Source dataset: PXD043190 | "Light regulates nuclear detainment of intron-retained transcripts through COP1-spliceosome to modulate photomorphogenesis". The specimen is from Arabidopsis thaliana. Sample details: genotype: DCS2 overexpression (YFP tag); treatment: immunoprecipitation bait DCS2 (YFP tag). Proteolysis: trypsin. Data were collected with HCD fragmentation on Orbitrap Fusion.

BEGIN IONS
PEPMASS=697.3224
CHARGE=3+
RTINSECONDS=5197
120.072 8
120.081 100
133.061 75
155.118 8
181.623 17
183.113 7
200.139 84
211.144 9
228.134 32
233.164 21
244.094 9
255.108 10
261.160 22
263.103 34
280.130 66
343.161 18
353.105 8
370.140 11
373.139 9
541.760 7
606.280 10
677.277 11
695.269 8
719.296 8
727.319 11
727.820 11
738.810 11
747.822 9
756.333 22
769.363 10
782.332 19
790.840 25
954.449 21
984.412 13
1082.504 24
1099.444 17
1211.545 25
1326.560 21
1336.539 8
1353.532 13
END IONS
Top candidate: NIDFAAHNAQEDQGSVLFN (99%)
Formula: C90H132N26O32; Intensity explained: 75%; Cleavages seen: 10 of 18; Termini: one end was not made by the enzyme
Fragment assignments: 120.08 F immonium | 133.06 y1 | 200.14 a2 | 228.13 b2 | 233.16 int(LF-CO) | 244.09 int(DQ) | 261.16 int(LF) | 263.10 y2-NH3 | 280.13 y2 | 343.16 b3 | 373.14 int(QED) | 541.76 b10(2+) | 606.28 b11(2+) | 727.82 b13(2+) | 747.82 b14-NH3(2+) | 756.33 b14(2+) | 769.36 b7 | 790.84 b15-H2O(2+) | 954.45 b9 | 1082.50 b10 | 1211.55 b11